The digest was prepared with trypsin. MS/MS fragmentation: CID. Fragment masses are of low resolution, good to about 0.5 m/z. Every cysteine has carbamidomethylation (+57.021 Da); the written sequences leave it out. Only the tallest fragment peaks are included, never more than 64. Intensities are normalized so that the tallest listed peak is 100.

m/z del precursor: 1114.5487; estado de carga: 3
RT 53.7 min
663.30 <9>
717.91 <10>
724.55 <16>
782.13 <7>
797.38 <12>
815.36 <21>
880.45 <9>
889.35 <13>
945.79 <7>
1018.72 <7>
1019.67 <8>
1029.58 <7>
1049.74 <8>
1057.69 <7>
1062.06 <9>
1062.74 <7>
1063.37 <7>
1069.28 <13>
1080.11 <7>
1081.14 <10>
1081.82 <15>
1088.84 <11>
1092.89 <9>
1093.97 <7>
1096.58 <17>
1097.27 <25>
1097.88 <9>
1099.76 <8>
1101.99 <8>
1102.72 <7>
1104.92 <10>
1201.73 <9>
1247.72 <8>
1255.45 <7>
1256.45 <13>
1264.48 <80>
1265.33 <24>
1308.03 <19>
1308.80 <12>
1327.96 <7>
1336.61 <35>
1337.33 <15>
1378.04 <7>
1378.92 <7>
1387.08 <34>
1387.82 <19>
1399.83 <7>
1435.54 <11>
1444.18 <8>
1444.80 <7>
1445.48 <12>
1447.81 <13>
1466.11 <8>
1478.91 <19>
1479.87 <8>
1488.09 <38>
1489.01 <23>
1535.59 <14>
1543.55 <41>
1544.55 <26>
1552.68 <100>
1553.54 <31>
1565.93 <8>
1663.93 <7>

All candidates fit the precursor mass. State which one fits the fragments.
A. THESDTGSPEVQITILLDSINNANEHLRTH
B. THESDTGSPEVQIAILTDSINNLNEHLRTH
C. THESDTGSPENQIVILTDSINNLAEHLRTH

B. Matched b and y ions stand at 12 for A, 21 for B and 13 for C.

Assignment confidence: 0.99
Matched peaks:
ion	m/z
y28^2+	1552.68
y22^2+	1264.48
b28^2+	1543.55
y27^2+	1488.09
y24^2+	1336.61
y25^2+	1387.08
b8	815.36
y23^2+	1308.03
y27-H2O^2+	1478.91
y12^2+	724.55
y12	1447.81
y15^2+ or y7-NH3	889.35
b8-H2O	797.38
b14-NH3 or y26-H2O^2+	1435.54
b21^2+	1104.92
y29^3+	1081.14
y5	663.30
y8	1019.67
y19^2+	1101.99
y26^2+	1444.18
y10	1247.72
b15	1565.93
b26-H2O^2+	1399.83
y14	1663.93
y13^2+	782.13
y16^2+	945.79